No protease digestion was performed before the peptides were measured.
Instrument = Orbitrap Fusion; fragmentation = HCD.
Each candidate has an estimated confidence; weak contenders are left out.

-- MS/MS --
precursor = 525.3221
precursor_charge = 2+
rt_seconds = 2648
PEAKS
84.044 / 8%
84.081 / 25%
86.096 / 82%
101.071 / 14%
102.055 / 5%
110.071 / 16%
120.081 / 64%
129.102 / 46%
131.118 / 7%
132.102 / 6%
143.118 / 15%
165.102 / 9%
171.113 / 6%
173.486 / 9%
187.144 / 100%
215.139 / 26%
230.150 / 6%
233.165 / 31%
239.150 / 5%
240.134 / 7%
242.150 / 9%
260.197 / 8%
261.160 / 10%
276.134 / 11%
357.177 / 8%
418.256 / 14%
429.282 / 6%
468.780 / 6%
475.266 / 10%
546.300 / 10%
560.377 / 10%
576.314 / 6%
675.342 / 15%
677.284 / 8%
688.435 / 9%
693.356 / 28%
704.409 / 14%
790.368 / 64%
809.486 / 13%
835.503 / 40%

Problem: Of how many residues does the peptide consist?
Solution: 9 residues long.

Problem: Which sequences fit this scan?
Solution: TLFQKATKI
Confidence: 0.99

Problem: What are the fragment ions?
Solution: 132.102 = y1 | 260.197 = y2 | 560.377 = y5 | 688.435 = y6 | 835.503 = y7 | 418.256 = y7++ | 215.139 = b2 | 187.144 = a2 | 230.150 = int. TK | 233.165 = int. LF-CO | 261.160 = int. LF | 276.134 = int. FQ | 429.282 = int. KATK | 475.266 = int. FQKA | 84.044 = imm. Q-NH3 | 84.081 = imm. K-NH3 | 86.096 = imm. L/I | 101.071 = imm. Q | 120.081 = imm. F

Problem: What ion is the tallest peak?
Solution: Peak m/z 187.144 -> a2: the first 2 residues (TL), charge 1+, minus CO.

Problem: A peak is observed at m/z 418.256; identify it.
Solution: m/z 418.256 is y7++: the last 7 residues (FQKATKI), charge 2+.

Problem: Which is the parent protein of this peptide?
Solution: Pogo transposable element with ZNF domain (POGZ, Q7Z3K3), residues 1049 to 1057.

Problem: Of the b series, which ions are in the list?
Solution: b2.